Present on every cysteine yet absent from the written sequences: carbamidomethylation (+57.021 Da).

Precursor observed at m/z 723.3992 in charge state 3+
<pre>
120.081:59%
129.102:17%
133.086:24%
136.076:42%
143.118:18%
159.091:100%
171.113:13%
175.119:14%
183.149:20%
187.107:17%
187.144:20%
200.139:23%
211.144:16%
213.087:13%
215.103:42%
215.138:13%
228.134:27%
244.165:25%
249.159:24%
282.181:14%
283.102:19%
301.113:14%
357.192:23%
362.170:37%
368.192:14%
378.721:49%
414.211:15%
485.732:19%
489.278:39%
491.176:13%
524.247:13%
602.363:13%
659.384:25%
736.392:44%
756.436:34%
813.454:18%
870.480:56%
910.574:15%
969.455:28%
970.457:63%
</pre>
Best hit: GLWLNIPDYDAPTQLVKPK
Estimated confidence: 0.75
Next best: -
Peak labels: y1-H2O = 129.102; Y immonium = 136.076; a2 = 143.118; W immonium = 159.091; b2 = 171.113; y2 = 244.165; b3 = 357.192; int. WLN = 414.211; int. PDYD = 491.176; y13^2 = 736.392; y8 = 910.574

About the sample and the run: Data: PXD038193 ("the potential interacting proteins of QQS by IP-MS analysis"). The sample under study is from Arabidopsis thaliana. Sample conditions: material: anthers; time: flower stage 12-15; genotype: QQS overexpression (35S:QQS-Flag); extract: anti-FLAG immunoprecipitation. The peptides come from proteins digested with trypsin. Instrument: LTQ (fragmentation by HCD).